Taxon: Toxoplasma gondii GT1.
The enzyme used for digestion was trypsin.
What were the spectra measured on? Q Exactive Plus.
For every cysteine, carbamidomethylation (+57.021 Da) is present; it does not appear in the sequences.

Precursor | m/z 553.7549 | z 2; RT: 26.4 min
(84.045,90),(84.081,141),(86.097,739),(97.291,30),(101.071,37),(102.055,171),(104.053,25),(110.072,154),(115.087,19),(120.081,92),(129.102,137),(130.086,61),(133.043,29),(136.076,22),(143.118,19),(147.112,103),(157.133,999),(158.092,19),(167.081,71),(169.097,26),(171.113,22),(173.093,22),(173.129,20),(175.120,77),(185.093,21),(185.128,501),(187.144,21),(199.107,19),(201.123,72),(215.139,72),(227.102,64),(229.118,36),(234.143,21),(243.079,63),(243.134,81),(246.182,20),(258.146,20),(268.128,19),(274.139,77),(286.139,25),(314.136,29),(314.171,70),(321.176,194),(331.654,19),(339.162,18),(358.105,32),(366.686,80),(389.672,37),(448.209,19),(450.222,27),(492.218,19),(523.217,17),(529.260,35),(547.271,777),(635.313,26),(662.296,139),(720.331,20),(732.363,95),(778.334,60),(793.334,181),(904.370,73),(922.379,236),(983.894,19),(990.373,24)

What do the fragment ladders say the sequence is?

Precursor neutral mass is 1105.495 Da (m/z 553.7549, charge state 2+).

y series, C-terminal end first, starting from the mass of water plus a proton (19.018):
y1 147.112: +128.094 = K
y2 234.143: +87.031 = S
y3 321.176: +87.033 = S
y4 450.222: +129.046 = E
y5 547.271: +97.049 = P
y6 662.296: +115.025 = D
y7 793.334: +131.038 = M
y8 922.379: +129.045 = E
Mass difference, last y ion to MH+: 184.12 = possibly A + L/I (order not shown)

Beginning at a proton (1.007), read the b ions from the N-terminus:
b2 185.128: +184.121 = possibly A + L/I (order not shown)
b3 314.171: +129.043 = E

Partial sequence: {184.121}EMDPESSK.

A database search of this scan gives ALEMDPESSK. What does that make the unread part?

AL accounts for the 184.121 gap (calc. 184.121).
Whole peptide: calculated 1105.496 Da, measured 1105.495.

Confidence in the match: 99%
Marked peaks: imm E-H2O at 84.045, imm K-NH3 at 84.081, imm L/I at 86.097, imm E at 102.055, imm M at 104.053, y1-H2O at 129.102, y1-NH3 at 130.086, y1 at 147.112, a2 at 157.133, b2 at 185.128, internal-PE-CO at 199.107, internal-LE-CO at 215.139, internal-PE at 227.102, y2 at 234.143, internal-LE at 243.134, y5++ at 274.139, internal-PES at 314.136, b3 at 314.171, y3 at 321.176, y6++ at 331.654, y4 at 450.222, y5-H2O at 529.260, y5 at 547.271, y6 at 662.296, y7 at 793.334, y8-H2O at 904.370, y8 at 922.379